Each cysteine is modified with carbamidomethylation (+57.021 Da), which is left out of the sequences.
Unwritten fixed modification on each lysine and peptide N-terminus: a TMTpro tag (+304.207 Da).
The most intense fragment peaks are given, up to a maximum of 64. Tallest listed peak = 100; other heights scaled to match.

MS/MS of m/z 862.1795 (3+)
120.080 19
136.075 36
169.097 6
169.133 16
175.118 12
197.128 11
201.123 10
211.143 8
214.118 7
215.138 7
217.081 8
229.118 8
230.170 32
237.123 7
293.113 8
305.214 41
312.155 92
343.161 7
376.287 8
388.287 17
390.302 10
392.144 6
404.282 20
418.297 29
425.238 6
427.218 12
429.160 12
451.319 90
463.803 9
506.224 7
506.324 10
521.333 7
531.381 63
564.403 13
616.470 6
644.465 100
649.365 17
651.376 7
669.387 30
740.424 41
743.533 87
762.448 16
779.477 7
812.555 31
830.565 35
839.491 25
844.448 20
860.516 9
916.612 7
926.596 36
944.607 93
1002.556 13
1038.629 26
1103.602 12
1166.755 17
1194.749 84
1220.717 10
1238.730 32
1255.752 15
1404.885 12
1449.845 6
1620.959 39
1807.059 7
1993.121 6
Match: LLIVSNPVDILTYVAW[+31.9898]K (0.90)
Precursor error: -0.2 ppm
Matched intensity: 66%
Bonds covered: 13 of 16
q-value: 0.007
Source protein: L-lactate dehydrogenase A chain (Ldha, P06151)
Location: 133-149
Observed mass: 2583.517 Da
Order not shown by the fragments: P7-D9
Annotated peaks: b3 (644.465); b6 (944.607); int PVD (312.155); y1 (451.319); b4 (743.533); b2 (531.381); y3 (740.424); tag ion (305.214); b6-H2O (926.596); Imm-Y (136.075); b5 (830.565); b9-NH3 (1238.730); b5-H2O (812.555); y2 (669.387); b1 (418.297); y4 (839.491); int PV-CO (169.133); b9 (1255.752); y5 (1002.556); y6 (1103.602); int PV (197.128); int DI-CO (201.123); a1 (390.302); int DI (229.118); int LT (215.138); y2-H2O (651.376); a6 (916.612); int PVDI (425.238); a3 (616.470)

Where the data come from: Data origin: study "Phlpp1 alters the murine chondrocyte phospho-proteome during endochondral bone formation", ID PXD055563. Sample species: Mus musculus. Proteins were proteolysed with trypsin. Analysis was carried out on Orbitrap Fusion Lumos.